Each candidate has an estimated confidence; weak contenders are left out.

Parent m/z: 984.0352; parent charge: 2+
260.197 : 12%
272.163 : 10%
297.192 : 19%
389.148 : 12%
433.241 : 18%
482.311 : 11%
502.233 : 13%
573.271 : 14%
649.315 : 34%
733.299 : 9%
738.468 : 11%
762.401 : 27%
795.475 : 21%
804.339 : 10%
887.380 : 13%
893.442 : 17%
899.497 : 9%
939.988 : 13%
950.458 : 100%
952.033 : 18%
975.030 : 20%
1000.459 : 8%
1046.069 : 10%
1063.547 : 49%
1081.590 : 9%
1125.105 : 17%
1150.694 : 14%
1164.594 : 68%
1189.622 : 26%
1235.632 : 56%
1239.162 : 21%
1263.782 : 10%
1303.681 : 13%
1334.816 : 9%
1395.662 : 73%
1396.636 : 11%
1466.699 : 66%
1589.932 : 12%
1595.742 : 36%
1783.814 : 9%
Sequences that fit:
1) EM(ox)TPSAALAEIVGAKPLPR	90%
PTMs: oxidation on M2
Formula: C86H147N23O27S
Precursor mass error: +0.1 ppm
Intensity explained: 14%
Organism: Myxococcus xanthus
Neutral mass: 1966.056 Da
Peak identities:
| m/z | ion |
|---|---|
| 482.311 | y4 |
| 738.468 | y7 |
| 795.475 | y16 2+ |
| 952.033 | prec-CH4SO 2+ |
| 975.030 | prec-H2O 2+ |
| 1150.694 | y11 |
| 1263.782 | y12 |
| 1334.816 | y13 |
| 1589.932 | y16 |
Likely also present: ALGMEAC(cam)ATLGMLSESQAK, charge 2, m/z 984.47; its peaks: y4 433.241, b5 502.233, b6 573.271, y6 649.315, b7 733.299, y7 762.401, b8 804.339, y8 893.442, y9 950.458, y10 1063.547, y11 1164.594, y12 1235.632, y13 1395.662, y14 1466.699, y15 1595.742, y17 1783.814

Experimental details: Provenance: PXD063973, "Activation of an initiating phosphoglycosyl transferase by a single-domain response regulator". The sample was obtained from Myxococcus xanthus DK 1622. Experimental condition: strain: DK1622 background; material: cells. Protease: trypsin. MS/MS on Orbitrap Exploris 480, fragmentation by HCD.